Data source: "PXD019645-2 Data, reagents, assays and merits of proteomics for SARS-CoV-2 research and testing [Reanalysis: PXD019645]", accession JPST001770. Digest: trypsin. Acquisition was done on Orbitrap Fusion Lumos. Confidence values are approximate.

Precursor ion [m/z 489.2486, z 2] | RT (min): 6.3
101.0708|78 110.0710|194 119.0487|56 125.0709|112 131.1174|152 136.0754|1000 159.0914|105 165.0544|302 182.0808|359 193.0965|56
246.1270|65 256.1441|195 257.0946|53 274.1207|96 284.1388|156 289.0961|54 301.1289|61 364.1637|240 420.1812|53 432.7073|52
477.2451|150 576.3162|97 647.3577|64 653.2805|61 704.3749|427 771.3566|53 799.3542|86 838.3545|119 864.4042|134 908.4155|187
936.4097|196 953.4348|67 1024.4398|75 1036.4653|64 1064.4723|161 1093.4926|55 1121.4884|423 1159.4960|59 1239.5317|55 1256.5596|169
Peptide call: LC(+57.02)GAVIC(+57.02)GK (prob. 99%)
Monoisotopic mass: 976.4834 Da | Mass error: -0.8 ppm | Bond coverage: 6 of 8 | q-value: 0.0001 | Observed mass: 976.483 Da
What each peak is:
101.0708|78 [?] 110.0710|194 [?] 119.0487|56 [?] 125.0709|112 [?] 131.1174|152 [?] 136.0754|1000 [?] 159.0914|105 [?] 165.0544|302 [?] 182.0808|359 [?] 193.0965|56 [?]
246.1270|65 [a2] 256.1441|195 [?] 257.0946|53 [?] 274.1207|96 [b2] 284.1388|156 [?] 289.0961|54 [int. C(+57.02)GA] 301.1289|61 [?] 364.1637|240 [y3] 420.1812|53 [?] 432.7073|52 [y8²⁺]
477.2451|150 [y4] 576.3162|97 [y5] 647.3577|64 [y6] 653.2805|61 [?] 704.3749|427 [y7] 771.3566|53 [?] 799.3542|86 [?] 838.3545|119 [?] 864.4042|134 [y8] 908.4155|187 [?]
936.4097|196 [?] 953.4348|67 [?] 1024.4398|75 [?] 1036.4653|64 [?] 1064.4723|161 [?] 1093.4926|55 [?] 1121.4884|423 [?] 1159.4960|59 [?] 1239.5317|55 [?] 1256.5596|169 [?]